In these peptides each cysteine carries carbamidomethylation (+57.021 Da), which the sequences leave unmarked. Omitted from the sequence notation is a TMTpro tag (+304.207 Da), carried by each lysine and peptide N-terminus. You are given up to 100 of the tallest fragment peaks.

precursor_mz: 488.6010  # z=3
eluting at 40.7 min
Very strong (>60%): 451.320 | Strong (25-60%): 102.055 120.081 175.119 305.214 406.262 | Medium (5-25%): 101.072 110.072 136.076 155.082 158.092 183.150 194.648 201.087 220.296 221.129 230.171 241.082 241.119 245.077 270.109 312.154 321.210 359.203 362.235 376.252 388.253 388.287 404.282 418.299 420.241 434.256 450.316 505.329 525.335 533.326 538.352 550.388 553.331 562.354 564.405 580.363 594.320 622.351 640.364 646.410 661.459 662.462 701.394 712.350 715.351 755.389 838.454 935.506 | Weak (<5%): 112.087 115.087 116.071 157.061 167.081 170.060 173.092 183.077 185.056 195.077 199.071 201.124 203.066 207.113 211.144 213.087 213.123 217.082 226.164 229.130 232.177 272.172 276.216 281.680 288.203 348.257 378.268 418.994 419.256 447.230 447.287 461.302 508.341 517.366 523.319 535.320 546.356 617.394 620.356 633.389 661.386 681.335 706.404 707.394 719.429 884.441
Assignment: TFSDEEK, 95%
Molecular formula: C52[13C]14H104N10[15N]4O22 | Theoretical neutral mass: 1462.7801 Da | Precursor error: +0.8 ppm | Bond coverage: 6 of 6 | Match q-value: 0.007 | Precursor neutral mass: 1462.781 Da
Marked peaks: [(102.06, "Imm-E"), (120.08, "Imm-F"), (226.16, "y(1)++"), (281.68, "y(2)-H2O++"), (305.21, "intact tag"), (378.27, "a(1)"), (406.26, "b(1)"), (447.23, "y(5)-H2O++"), (451.32, "y(1)"), (525.34, "a(2)"), (535.32, "b(2)-H2O"), (553.33, "b(2)"), (562.35, "y(2)-H2O"), (580.36, "y(2)"), (622.35, "b(3)-H2O"), (640.36, "b(3)"), (755.39, "b(4)"), (884.44, "b(5)")]

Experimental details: The material is from Arabidopsis thaliana. The sample: material: seedlings; medium: MS solid medium. Peptides were generated by digestion with trypsin. Fragmentation was carried out by HCD, with Q Exactive HF as the instrument.